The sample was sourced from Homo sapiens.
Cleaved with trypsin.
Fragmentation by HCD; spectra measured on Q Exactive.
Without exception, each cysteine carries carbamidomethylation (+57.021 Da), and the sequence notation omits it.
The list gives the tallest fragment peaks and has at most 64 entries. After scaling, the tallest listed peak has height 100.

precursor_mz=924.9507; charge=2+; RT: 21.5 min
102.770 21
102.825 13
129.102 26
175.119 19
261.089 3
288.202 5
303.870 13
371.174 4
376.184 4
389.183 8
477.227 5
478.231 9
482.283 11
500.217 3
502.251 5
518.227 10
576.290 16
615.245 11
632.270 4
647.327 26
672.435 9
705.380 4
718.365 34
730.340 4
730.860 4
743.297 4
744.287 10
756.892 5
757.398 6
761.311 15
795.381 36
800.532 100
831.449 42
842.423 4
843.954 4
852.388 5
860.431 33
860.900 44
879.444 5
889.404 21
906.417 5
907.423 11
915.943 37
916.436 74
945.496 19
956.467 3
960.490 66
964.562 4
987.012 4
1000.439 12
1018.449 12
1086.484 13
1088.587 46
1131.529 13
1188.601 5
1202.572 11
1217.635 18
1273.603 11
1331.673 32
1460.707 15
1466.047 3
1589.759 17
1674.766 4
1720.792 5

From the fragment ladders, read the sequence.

The 2+ precursor at m/z 924.9507 corresponds to a neutral mass of 1847.887 Da.

y-ion ladder, read starting at the C-terminus, from H2O plus a proton (19.018):
y1 175.119: +156.101 = R
y2 288.202: +113.083 = L/I
y4 576.290: +288.088 = maybe C(+57.02) + Q; order not shown
y5 647.327: +71.037 = A
y6 718.365: +71.038 = A
y7 831.449: +113.084 = L/I
y8 960.490: +129.041 = E
y9 1088.587: +128.097 = K
y10 1217.635: +129.048 = E
y11 1331.673: +114.038 = N
y12 1460.707: +129.034 = E
y13 1589.759: +129.052 = E
y14 1720.792: +131.033 = M
From: last y ion; to: whole peptide (MH+); difference: 128.10 = K

The b ladder begins at 1.007 (a proton) and is read from the N-terminus:
b 389.183: +388.176 = a gap (residues unknown)
b 518.227: +129.044 = E
b 632.270: +114.043 = N
b 761.311: +129.041 = E
b 889.404: +128.093 = K
b 1018.449: +129.045 = E
b 1131.529: +113.080 = L/I
b 1202.572: +71.043 = A
b 1273.603: +71.031 = A
b 1674.766: +401.163 = a gap (residues unknown)
From the final b ion to the whole peptide (MH+ minus water): 156.12 = R

From these steps alone: KMEENEKELAA<288.088>LR. Leu and Ile weigh the same, so both are written L.

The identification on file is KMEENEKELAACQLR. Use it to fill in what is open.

Gap 288.088 -> C(+57.02)Q (288.089)
Total: 1847.887 Da calculated, 1847.887 Da from the precursor.

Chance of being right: 0.99
Matched peaks:
ion	m/z
precursor-17^2	916.436
y8	960.490
y9	1088.587
y14^2	860.900
y7	831.449
precursor-18^2	915.943
y13^2	795.381
y6	718.365
y11	1331.673
y5	647.327
b7	889.404
y1	175.119
y10	1217.635
y13	1589.759
y4	576.290
b6	761.311
y12	1460.707
b9	1131.529
b8	1018.449
b8-18	1000.439
b10	1202.572
b5-17	615.245
b11	1273.603
b6-17	744.287
b4	518.227
b3	389.183
y14-17^2	852.388
y14	1720.792
y2	288.202
b5	632.270
y12^2	730.860
b14	1674.766
b3-18	371.174
b6-18	743.297
int. ME	261.089
b4-18	500.217